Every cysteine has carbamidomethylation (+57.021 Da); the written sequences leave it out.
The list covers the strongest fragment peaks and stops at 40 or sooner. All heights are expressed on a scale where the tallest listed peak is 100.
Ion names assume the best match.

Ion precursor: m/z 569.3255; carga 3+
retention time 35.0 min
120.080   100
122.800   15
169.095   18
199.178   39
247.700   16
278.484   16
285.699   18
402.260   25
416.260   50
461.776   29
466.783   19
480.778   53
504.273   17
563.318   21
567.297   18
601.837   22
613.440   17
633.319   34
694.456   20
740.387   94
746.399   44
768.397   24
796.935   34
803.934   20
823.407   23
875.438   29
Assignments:
y12 2+: 740.387
b8 2+: 480.778
b7 2+: 416.260
y6: 746.399
a2: 199.178
y5: 633.319
y13 2+: 796.935
y7: 875.438
b10 2+: 601.837
parent-H2O 3+: 563.318
b6: 694.456
y4: 504.273
First choice: LITRPIHELEELSR (99%)
Error: +1.4 ppm; Bond coverage: 7 of 13; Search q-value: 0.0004; Precursor neutral mass: 1704.955 Da; Residues the ladder does not order: T3-I6, E11-R14

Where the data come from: Protease: trypsin. Fragmentation was carried out by HCD, with Orbitrap Exploris 480 as the instrument.